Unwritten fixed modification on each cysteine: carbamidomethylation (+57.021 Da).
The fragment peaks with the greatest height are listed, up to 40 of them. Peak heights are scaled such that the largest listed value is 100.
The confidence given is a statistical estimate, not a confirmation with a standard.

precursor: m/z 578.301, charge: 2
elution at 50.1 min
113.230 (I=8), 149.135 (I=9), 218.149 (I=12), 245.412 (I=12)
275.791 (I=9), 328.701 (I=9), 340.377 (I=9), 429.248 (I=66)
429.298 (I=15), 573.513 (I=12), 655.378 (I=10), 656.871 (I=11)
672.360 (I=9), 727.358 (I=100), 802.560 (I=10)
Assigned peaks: 218.149 y2, 429.248 y4, 727.358 b7
Peptide matches:
* RGMAVPDPNAK: 60%

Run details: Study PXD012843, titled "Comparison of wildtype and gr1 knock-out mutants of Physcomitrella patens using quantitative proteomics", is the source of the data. Source species: Physcomitrium patens. 15N metabolic labelling of protonema, mill homogenisation, SDS extraction, FASP tryptic digestion; nanoLC C18 50 cm gradient on Q Exactive Plus, positive mode, top-12 HCD data-dependent acquisition. Sample conditions: material: protonema; treatment: high light; time: 1 h; mixed genotypes: wild type background (plastid roGFP2 sensor line) and gr1 knockout. The peptides result from digestion with trypsin. Precursors were fragmented using HCD.